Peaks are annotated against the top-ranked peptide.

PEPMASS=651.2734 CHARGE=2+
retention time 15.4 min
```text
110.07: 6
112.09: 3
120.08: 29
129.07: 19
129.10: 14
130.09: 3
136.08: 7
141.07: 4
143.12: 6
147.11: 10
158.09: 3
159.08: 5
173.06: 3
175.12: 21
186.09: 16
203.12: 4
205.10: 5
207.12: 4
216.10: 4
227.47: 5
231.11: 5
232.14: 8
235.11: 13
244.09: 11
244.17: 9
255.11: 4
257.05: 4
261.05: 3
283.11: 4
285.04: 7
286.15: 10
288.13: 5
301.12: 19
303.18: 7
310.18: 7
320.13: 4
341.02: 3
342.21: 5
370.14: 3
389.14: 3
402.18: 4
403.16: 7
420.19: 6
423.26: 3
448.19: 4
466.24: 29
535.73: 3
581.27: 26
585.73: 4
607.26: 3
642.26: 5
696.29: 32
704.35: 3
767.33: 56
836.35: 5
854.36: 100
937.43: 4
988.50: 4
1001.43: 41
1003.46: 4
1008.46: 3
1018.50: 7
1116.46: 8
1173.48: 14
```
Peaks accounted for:
175.12	y1 +R
232.14	y2 +G
303.18	y3 +A
466.24	y4 +Y
581.27	y5 +D
696.29	y6 +D
767.33	y7 +A
854.36	y8 +S
1001.43	y9 +F
1116.46	y10 +D
1173.48	y11 +G
129.07	b2 +GA
186.09	b3 +G
301.12	b4 +D
448.19	b5 +F
286.15	y3-NH3
836.35	y8-H2O
283.11	b4-H2O
158.09	a3
420.19	a5
642.26	parent-H2O++
141.07	SA-H2O internal
159.08	SA internal
173.06	GD internal
235.11	FS internal
244.09	AGD internal
320.13	GDF internal
112.09	immonium R-NH3
120.08	immonium F
136.08	immonium Y
Candidates:
* GAGDFSADDYAGR (99%)
PTMs: none
Intensity explained: 75%
Backbone bonds with an ion: 11 of 12
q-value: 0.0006
Measured neutral mass: 1300.532 Da
Order not fixed by the main ion series: G1-A2

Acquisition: Proteolysis was carried out with trypsin. Instrument: Q Exactive HF, HCD.